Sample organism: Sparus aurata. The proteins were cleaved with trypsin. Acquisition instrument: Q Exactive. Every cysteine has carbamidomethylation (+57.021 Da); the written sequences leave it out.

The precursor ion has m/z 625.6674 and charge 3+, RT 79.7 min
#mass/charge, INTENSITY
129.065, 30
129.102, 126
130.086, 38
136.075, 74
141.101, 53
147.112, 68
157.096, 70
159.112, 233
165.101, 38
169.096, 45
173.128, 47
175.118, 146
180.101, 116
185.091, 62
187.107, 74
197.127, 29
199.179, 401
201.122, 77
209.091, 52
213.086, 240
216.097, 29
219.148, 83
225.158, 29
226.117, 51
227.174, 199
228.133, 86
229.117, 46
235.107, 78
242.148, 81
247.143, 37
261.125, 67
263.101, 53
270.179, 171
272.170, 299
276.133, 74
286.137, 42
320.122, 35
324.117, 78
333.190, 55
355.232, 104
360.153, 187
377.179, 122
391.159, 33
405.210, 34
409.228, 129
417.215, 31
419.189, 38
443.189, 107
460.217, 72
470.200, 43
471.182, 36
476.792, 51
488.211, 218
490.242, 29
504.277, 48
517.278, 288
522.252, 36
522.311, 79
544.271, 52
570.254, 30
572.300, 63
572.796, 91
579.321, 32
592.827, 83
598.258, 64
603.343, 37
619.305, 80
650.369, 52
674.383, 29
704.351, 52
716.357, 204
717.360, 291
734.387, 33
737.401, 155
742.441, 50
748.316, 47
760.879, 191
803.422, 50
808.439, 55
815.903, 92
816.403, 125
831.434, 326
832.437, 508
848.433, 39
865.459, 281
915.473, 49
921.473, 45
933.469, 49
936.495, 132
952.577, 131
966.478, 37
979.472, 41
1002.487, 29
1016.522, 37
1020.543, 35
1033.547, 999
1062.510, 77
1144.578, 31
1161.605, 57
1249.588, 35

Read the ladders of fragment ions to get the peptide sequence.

The precursor at m/z 625.6674 with charge 3+ has a neutral mass of 1873.980 Da.

The y ladder begins at 19.018 (water plus a proton) and is read from the C-terminus:
y1 175.118: +156.100 = R
y2 272.170: +97.052 = P
y3 409.228: +137.058 = H
y4 522.311: +113.083 = L/I
y5 650.369: +128.058 = Q
y6 737.401: +87.032 = S
y7 808.439: +71.038 = A
y8 865.459: +57.020 = G
y9 936.495: +71.036 = A
y10 1033.547: +97.052 = P
y11 1161.605: +128.058 = Q
From the last y ion up to MH+: 713.38 = an unassigned stretch

b series, N-terminal residue first, counted from a proton (1.007):
b2 227.174: +226.167 = a mass that would fit L/I + L/I
b3 355.232: +128.058 = Q

Joining the ladders at b 355.232 and y 1161.605: 359.16 = an unassigned stretch

What the steps support is {226.167}Q{359.16}QPAGASQLHPR; they leave the rest open. Any L could be I.

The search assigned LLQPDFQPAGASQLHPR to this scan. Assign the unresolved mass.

LL accounts for the 226.167 gap (calc. 226.168).
PDF accounts for the 359.16 gap (calc. 359.148).
Calculated mass 1873.980 Da; observed 1873.980 Da.

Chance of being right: 0.99
Assigned peaks: y10 = 1033.547; a2 = 199.179; y2 = 272.170; y10^2 = 517.278; y8 = 865.459; PD internal = 213.086; QPDF internal = 488.211; b2 = 227.174; y14^2 = 760.879; PDF internal = 360.153; y6 = 737.401; y1 = 175.118; y9 = 936.495; y3 = 409.228; y15-NH3^2 = 816.403; b3 = 355.232; y15-H2O^2 = 815.903; y11-NH3^2 = 572.796; LQ internal = 242.148; y4 = 522.311; DF-CO internal = 235.107; FQ internal = 276.133; y11-H2O^2 = 572.300; PD-CO internal = 185.091; y11 = 1161.605; y7 = 808.439; PA-CO internal = 141.101; DF internal = 263.101; y5 = 650.369; QP internal = 226.117; b8-H2O = 921.473; PA internal = 169.096; y8-NH3 = 848.433; y10-NH3 = 1016.522; DFQ internal = 391.159; y11-NH3 = 1144.578; AG internal = 129.065; SQ internal = 216.097
Likely interfering peptide: VFDGIPPPYDK, 2+, precursor 624.32. Ions: y1 = 147.112; b2 = 247.143; b4 = 419.189; y4 = 522.252; y5 = 619.305; y6 = 716.357